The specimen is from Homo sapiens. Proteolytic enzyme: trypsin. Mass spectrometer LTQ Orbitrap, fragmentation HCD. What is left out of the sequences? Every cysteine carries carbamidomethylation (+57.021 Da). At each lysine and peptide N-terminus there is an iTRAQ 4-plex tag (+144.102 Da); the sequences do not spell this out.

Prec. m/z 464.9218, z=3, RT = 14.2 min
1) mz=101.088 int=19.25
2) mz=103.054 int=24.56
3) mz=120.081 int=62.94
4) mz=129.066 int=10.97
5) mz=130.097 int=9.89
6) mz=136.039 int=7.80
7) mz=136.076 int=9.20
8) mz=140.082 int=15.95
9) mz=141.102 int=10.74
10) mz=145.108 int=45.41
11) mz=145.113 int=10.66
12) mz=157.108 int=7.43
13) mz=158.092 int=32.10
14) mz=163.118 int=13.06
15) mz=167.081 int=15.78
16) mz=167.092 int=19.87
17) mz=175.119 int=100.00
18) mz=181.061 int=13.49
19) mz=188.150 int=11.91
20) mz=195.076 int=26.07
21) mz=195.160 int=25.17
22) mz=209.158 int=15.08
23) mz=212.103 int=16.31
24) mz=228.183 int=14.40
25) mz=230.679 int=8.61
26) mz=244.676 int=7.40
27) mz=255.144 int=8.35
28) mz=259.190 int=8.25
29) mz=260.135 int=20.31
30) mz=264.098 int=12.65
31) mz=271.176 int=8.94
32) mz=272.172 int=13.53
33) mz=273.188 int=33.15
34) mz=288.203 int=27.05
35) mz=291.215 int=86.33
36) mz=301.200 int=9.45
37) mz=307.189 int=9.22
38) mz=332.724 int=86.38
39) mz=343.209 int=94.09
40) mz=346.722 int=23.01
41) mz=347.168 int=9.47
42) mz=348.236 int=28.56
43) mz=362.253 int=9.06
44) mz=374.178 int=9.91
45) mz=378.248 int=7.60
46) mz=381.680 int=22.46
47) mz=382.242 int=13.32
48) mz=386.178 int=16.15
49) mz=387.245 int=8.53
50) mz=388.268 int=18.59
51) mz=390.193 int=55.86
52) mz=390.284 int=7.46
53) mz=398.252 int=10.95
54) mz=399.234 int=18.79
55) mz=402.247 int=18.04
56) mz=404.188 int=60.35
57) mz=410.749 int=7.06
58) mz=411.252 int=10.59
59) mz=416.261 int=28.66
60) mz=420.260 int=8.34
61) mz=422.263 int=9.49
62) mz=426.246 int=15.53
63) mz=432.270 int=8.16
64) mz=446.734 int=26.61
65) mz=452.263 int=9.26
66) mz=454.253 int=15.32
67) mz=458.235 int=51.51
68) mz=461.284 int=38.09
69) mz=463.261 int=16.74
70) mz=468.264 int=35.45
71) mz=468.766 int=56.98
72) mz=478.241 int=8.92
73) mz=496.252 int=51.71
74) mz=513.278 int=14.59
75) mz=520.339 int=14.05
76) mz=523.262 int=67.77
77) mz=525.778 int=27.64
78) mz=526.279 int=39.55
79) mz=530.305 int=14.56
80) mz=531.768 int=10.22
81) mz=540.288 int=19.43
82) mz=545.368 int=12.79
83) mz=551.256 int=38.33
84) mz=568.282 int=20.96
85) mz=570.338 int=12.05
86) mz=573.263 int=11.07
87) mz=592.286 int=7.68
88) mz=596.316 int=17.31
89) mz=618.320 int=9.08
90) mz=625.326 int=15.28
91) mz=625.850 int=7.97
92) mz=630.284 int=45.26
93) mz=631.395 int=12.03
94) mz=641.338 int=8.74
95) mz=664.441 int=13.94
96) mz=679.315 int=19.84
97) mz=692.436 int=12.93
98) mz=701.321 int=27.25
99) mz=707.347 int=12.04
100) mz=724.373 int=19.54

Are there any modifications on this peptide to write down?
Nope.

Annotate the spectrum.
Imm-F 120.081
tag ion 145.108
y1-H2O 157.108
y1-NH3 158.092
y1 175.119
b1++ 209.158
b2++ 244.676
y2-NH3 255.144
y2 272.172
b3++ 273.188
y3 343.209
b4++ 346.722
b5++ 382.242
b6++ 410.749
y4 458.235
b7++ 468.264
b8++ 525.778
b3 545.368
y5 573.263
y6 630.284
a4 664.441
b4 692.436
y7 701.321

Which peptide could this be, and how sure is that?
KAGFAGDDAPR
Probability correct: 99%

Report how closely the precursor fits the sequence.
The computed m/z is 464.9206; the error is therefore +2.5 ppm.